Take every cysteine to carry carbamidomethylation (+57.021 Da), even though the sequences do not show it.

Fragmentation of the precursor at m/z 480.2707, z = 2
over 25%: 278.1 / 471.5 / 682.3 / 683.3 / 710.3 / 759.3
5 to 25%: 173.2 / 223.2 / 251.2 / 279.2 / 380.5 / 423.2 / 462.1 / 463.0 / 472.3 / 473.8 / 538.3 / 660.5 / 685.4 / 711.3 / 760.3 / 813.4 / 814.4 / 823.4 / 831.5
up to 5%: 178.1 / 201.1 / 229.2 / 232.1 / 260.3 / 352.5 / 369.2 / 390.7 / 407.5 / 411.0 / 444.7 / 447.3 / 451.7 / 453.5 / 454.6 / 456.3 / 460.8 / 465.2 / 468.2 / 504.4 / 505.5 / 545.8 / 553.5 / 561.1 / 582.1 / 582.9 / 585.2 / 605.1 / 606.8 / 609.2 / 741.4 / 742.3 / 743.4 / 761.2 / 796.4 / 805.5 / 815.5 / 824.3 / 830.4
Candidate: SIVRPEMK - very strong, 99%
Modified residues: none | Theoretical neutral mass: 958.5270 Da | Backbone bonds with an ion: 5 of 7 | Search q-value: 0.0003 | Organism: Ceratopteris richardii | Order taken from the database: S1-I2, P5-E6
Fragment matches: 278.1: y2, 660.5: y5, 759.3: y6, 201.1: b2, 456.3: b4, 682.3: b6, 813.4: b7, 741.4: y6-H2O, 796.4: b7-NH3, 173.2: a2, 471.5: prec-H2O^2, 683.3: b6 13C, 760.3: y6 13C

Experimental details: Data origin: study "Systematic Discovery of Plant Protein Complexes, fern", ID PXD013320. In terms of species, the sample is from Ceratopteris richardii. Experimental condition: run type: fraction series; material: frond extract; extract: native extract, size exclusion chromatography. Protease for the digest: trypsin. The measurements were made on Orbitrap Fusion. The fragment scans are low resolution (about ±0.5 m/z).